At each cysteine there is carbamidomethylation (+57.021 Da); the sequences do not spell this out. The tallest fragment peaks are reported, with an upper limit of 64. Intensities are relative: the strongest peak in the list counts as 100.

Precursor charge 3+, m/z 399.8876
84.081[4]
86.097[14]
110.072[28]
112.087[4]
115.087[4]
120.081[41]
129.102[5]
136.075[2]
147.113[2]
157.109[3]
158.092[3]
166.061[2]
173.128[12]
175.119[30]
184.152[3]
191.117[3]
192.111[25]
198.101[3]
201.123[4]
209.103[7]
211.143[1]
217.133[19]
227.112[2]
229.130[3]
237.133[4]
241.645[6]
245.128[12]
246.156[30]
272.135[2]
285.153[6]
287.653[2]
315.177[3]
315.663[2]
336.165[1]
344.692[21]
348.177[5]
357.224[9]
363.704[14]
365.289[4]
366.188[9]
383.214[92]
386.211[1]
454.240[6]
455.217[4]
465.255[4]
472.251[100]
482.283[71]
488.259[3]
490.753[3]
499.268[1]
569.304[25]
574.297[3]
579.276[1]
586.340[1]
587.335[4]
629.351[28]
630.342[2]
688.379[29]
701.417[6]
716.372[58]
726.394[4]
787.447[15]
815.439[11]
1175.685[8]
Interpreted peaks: 175.119: y1+ +R; 246.156: y2+ +A; 383.214: y3+ +H; 192.111: y3++; 482.283: y4+ +V; 241.645: y4++; 629.351: y5+ +F; 315.177: y5++; 363.704: y6++ +P; 499.268: y8++ +RD; 201.123: b2+ +SL; 357.224: b3+ +R; 472.251: b4+ +D; 569.304: b5+ +P; 285.153: b5++; 716.372: b6+ +F; 815.439: b7+ +V; 157.109: y1-H2O+; 158.092: y1-NH3+; 229.130: y2-NH3+; 366.188: y3-NH3+; 465.255: y4-NH3+; 490.753: y8-NH3++; 454.240: b4-H2O+; 173.128: a2+; 688.379: a6+; 787.447: a7+; 209.103: int HA; 217.133: int PF-CO; 237.133: int VH; 245.128: int PF; 272.135: int RD; 86.097: imm L/I; 110.072: imm H; 112.087: imm R-NH3; 120.081: imm F
Top hit: SLRDPFVHAR
Posterior probability: 0.99
Other contenders: none
Modifications: none; Explained intensity: 88%; Source protein: Protein kinase domain-containing protein (SMACR_07848, A0A8S8ZTK9); Residues: 477-486; Species: Sordaria macrospora; Measured neutral mass: 1196.641 Da

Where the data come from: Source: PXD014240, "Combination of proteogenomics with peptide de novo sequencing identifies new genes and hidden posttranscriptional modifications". The sample under study is from Sordaria macrospora. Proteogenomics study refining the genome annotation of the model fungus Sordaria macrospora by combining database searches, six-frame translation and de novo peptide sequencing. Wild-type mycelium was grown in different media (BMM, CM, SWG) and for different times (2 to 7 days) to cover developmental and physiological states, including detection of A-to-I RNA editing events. Recorded for this sample: strain: R19027 (wild type); genotype: wild type; genome: PRJNA391581; material: mycelium; time: 7 days; medium: BMM liquid medium; method: trypsin digestion, pH 8. The protease here was trypsin.